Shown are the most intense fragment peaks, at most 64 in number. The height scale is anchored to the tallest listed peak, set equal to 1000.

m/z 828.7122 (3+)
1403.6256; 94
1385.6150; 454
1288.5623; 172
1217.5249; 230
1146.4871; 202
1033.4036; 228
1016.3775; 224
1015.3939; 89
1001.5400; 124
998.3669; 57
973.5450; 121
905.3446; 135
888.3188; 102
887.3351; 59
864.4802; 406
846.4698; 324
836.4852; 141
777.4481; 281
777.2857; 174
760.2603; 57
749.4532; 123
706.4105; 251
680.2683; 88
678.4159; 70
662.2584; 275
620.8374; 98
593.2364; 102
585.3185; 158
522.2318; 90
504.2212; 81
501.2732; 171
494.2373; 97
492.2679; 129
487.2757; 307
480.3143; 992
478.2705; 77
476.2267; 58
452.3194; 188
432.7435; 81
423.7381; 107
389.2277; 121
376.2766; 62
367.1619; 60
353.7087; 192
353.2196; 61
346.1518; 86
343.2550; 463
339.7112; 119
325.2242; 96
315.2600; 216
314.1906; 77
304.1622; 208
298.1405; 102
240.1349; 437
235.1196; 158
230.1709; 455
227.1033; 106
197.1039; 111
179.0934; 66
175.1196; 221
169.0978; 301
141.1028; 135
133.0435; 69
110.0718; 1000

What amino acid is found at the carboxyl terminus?
Arginine, written R.

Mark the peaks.
immonium H at 110.0718, b2 at 480.3143, b1 at 343.2550, cleaved tag at 230.1709, y12-H3PO4 at 1385.6150, internal PAA at 240.1349, b6 at 864.4802, b6-H2O at 846.4698, internal PA at 169.0978, b5 at 777.4481, y5-H3PO4 at 662.2584, b4 at 706.4105, y10-H3PO4 at 1217.5249, y8-H3PO4 at 1033.4036, y1 at 175.1196, a1 at 315.2600, y2 at 304.1622, y9-H3PO4 at 1146.4871, b4^2 at 353.7087, a2 at 452.3194, y6-H3PO4 at 777.2857, y11-H3PO4 at 1288.5623, b7^2 at 501.2732, internal HP at 235.1196, b9^2 at 585.3185, a6 at 836.4852, y7-H3PO4 at 905.3446, internal PA-CO at 141.1028, b7-H2O^2 at 492.2679, b7 at 1001.5400, a5 at 749.4532, a7 at 973.5450, b5^2 at 389.2277, b6-H2O^2 at 423.7381, internal PE at 227.1033, internal PEA at 298.1405, y4 at 593.2364, b10^2 at 620.8374, internal PEASH at 522.2318, b6^2 at 432.7435, a4 at 678.4159, immonium C(cam) at 133.0435, internal PAAI at 353.2196

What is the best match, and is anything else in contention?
{"(tmt)-IHPEASHPAAIQQDS(ph)C(cam)EER": "99%"}

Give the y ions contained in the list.
y1, y2 and y4.